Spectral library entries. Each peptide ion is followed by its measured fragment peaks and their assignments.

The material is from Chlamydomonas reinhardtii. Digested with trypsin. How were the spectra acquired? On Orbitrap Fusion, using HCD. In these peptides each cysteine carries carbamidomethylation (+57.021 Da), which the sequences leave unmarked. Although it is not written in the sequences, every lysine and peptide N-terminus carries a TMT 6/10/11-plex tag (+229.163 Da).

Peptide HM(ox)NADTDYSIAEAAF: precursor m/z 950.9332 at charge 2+
120.080	2	imm(F)
136.076	5	imm(Y)
166.086	5	y1
173.463	2	?
173.483	2	?
185.128	2	internal IA
201.087	8	internal AE
201.122	2	internal SI
230.170	2	whole tag
237.124	3	y2
272.125	8	internal AEA
314.170	1	internal IAE
343.161	2	internal AEAA
350.174	2	?
367.229	3	b1
407.689	5	?
458.214	6	?
483.727	3	?
506.720	7	b7-H2O++
514.264	2	b2
515.225	2	?
515.727	51	b7++
574.255	2	?
583.263	12	?
588.253	3	b8-H2O++
596.762	2	?
597.259	22	b8++
599.770	5	?
608.775	3	?
617.771	2	?
622.765	8	?
626.779	4	?
628.313	2	b3
631.265	5	?
631.770	100	b9-H2O++
640.274	2	?
640.775	41	b9++
674.312	5	?
683.318	3	?
688.312	17	b10-H2O++
697.317	4	b10++
699.349	5	b4
723.834	1	b11-H2O++
732.835	7	b11++
750.380	3	b5-CH4SO
797.351	3	b12++
814.372	9	b5
915.422	5	b6
966.448	7	b7-CH4SO
1030.448	20	b7
1129.516	3	b8-CH4SO
1165.500	2	?
1193.512	8	b8
1198.538	5	?
1216.545	4	b9-CH4SO
1252.549	1	a9
1262.531	14	b9-H2O
1280.543	12	b9
1311.619	2	?
1329.615	2	?
1375.624	2	b10-H2O
1393.627	3	b10
1400.664	2	b11-CH4SO
1464.658	1	b11
Conf.: 0.99

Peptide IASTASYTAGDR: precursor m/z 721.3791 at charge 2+
136.076	6	imm(Y)
158.092	5	y1-NH3
173.150	4	?
173.469	5	?
175.119	39	y1
230.170	49	whole tag
315.259	22	a1
330.142	7	y3-NH3
343.255	33	b1
386.299	3	a2
401.178	4	y4-NH3
414.292	18	b2
418.204	3	y4
433.299	6	?
485.283	5	?
501.324	9	b3
502.231	3	y5-NH3
519.254	4	y5
549.283	4	?
602.373	8	b4
646.841	3	?
667.854	4	?
673.409	13	b5
688.863	5	?
689.370	100	?
699.363	16	?
703.371	4	?
706.376	3	?
712.376	17	precursor-H2O++
713.863	3	?
742.430	5	b6-H2O
760.444	15	b6
761.437	3	?
769.349	6	y7
778.429	3	?
840.389	8	y8
893.455	12	?
895.501	4	?
905.500	5	b7-H2O
923.504	9	b7
941.439	9	y9
980.521	3	?
1008.471	4	?
1024.551	9	b8
1028.466	28	y10
1035.484	6	?
1055.481	3	?
1081.491	3	y11-H2O
1095.579	5	b9
1098.518	4	?
1099.502	67	y11
1104.550	3	?
1212.586	18	?
1220.609	7	?
1222.615	9	?
1224.599	3	?
1242.606	4	?
1266.616	6	?
1267.632	21	b11
1269.624	10	?
1270.602	4	?
1283.617	7	?
1284.622	44	?
1286.634	76	?
Conf.: 0.99

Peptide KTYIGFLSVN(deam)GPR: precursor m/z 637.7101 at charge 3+
120.081	13	imm(F)
136.075	11	imm(Y)
159.091	6	?
169.097	12	?
173.470	26	?
175.118	14	y1
188.066	5	?
230.171	21	whole tag
248.181	6	?
272.170	6	y2
282.179	6	?
294.219	8	b1++
326.111	14	?
329.194	100	y3
344.120	13	?
376.277	36	?
412.275	6	?
412.778	7	?
426.271	24	b3++
444.219	12	y4
457.208	6	?
468.819	9	?
473.328	15	?
482.818	15	b4++
504.334	13	?
511.327	15	b5++
570.867	8	?
584.862	29	b6++
616.032	6	?
623.037	6	?
624.329	5	?
624.837	7	?
630.323	9	y6
632.042	7	precursor-NH3+++
632.385	7	?
641.405	22	b7++
657.375	14	?
662.888	6	?
675.915	12	b8-H2O++
684.923	21	b8++
714.383	6	?
725.456	7	b9-H2O++
728.418	9	?
734.463	6	b9++
743.449	6	?
771.445	5	?
772.428	5	?
791.967	51	b10++
799.455	13	?
820.475	9	b11++
877.499	37	?
879.484	14	?
890.495	6	?
891.464	5	?
947.498	20	y9
964.632	5	b4
966.494	13	?
968.489	6	?
979.486	5	?
1002.460	15	?
1060.581	6	y10
1115.539	6	?
1324.720	5	?
1425.792	6	?
Conf.: 0.99

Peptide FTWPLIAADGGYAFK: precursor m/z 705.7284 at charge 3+
136.076	22	imm(Y)
143.081	4	internal AA
173.463	5	?
173.482	5	?
183.148	3	internal PL-CO
185.128	4	internal IA
211.143	3	internal PL
230.077	2	internal DGG
230.170	11	whole tag
258.106	2	internal AAD
278.114	4	internal GGY
292.125	2	?
301.111	2	?
318.691	2	?
332.685	3	?
367.217	16	?
371.194	3	internal IAAD
376.276	36	y1
381.213	32	?
436.182	2	?
437.755	10	?
464.190	3	?
478.287	9	b2
480.301	2	?
494.298	20	?
522.340	3	?
523.345	58	y2
529.815	14	?
535.812	3	?
565.329	4	?
581.325	3	?
594.382	66	y3
620.353	2	?
632.361	6	?
636.366	4	a3
646.359	3	b3-H2O
664.238	2	?
664.367	47	b3
719.434	2	?
757.448	18	y4
761.421	3	b4
774.473	3	?
814.465	19	y5
846.511	6	a5
871.488	30	y6
873.506	5	?
874.505	100	b5
959.591	6	a6
968.508	2	y7-H2O
986.516	26	y7
987.583	29	b6
1057.552	14	y8
1058.617	16	b7
1110.582	2	y9-H2O
1128.588	13	y9
1129.621	8	?
1130.656	2	?
1242.675	3	?
1244.683	5	b9
1340.719	3	b11-H2O
1356.526	2	?
1358.725	10	b11
1359.746	5	?
1930.012	3	?
Conf.: 0.99

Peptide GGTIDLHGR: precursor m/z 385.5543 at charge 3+
110.071	42	imm(H)
112.087	2	imm(R-NH3)
158.093	5	y1-NH3
166.061	3	?
172.109	2	?
173.092	2	?
175.119	20	y1
185.104	50	y3++
195.088	7	internal HG
200.132	4	?
201.124	7	internal ID-CO
209.137	2	?
212.114	2	?
213.098	2	?
214.129	2	y2-H2O
215.114	4	y2-NH3
222.642	4	?
223.158	3	internal LH-CO
224.127	4	?
229.118	2	internal ID
230.170	9	whole tag
232.141	48	y2
234.123	3	?
241.646	10	y4++
251.150	8	internal LH
256.674	3	?
287.191	7	b1
291.157	3	?
299.160	2	y5++
309.167	4	?
316.219	6	a2
334.161	3	?
344.213	27	b2
348.167	3	?
352.173	12	y3-NH3
366.178	6	internal DLH
369.200	61	y3
373.241	3	?
379.183	2	?
401.233	14	?
416.263	2	?
417.267	48	a3
427.251	13	b3-H2O
442.323	3	?
444.260	4	?
445.261	100	b3
447.253	3	?
465.257	3	y4-NH3
482.284	34	y4
492.267	2	?
530.351	11	a4
558.346	19	b4
575.372	2	?
579.301	3	y5-H2O
580.287	5	y5-NH3
597.312	41	y5
601.389	7	?
607.295	3	?
629.340	2	?
655.362	2	b5-H2O
672.370	3	?
673.373	82	b5
710.398	3	y6
786.459	3	b6
Conf.: 0.99

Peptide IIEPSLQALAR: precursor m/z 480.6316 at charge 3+
101.071	3	imm(Q)
102.055	4	imm(E)
120.081	4	?
157.097	3	internal PS-CO
158.092	3	y1-NH3
167.082	6	internal PS-H2O
173.480	2	?
175.119	15	y1
185.092	5	internal PS
185.129	3	internal AL
200.103	2	internal QA
229.130	6	y2-NH3
230.171	9	whole tag
242.150	4	internal LQ
246.156	10	y2
252.170	2	?
270.666	9	?
276.168	2	?
296.161	2	?
313.187	4	internal LQA
315.258	7	a1
342.213	4	y3-NH3
343.254	22	b1
359.240	18	y3
376.276	6	?
409.772	2	?
418.777	6	?
428.257	3	y8++
428.341	3	a2
430.277	55	y4
454.279	4	?
455.343	2	?
456.339	38	b2
491.302	3	?
506.282	2	?
539.335	3	?
540.326	7	?
541.310	21	y5-NH3
551.330	5	?
557.387	9	a3
558.335	76	y5
584.380	4	?
585.382	100	b3
610.376	2	?
642.860	4	?
654.397	2	y6-NH3
671.421	26	y6
682.437	5	b4
715.418	3	?
732.377	2	?
740.440	3	y7-H2O
741.466	12	?
750.453	2	?
751.456	57	b5-H2O
758.453	19	y7
768.453	4	?
769.467	54	b5
777.437	6	?
837.501	3	y8-H2O
838.489	2	?
854.556	6	a6
855.510	12	y8
864.539	5	b6-H2O
882.550	10	b6
Conf.: 0.99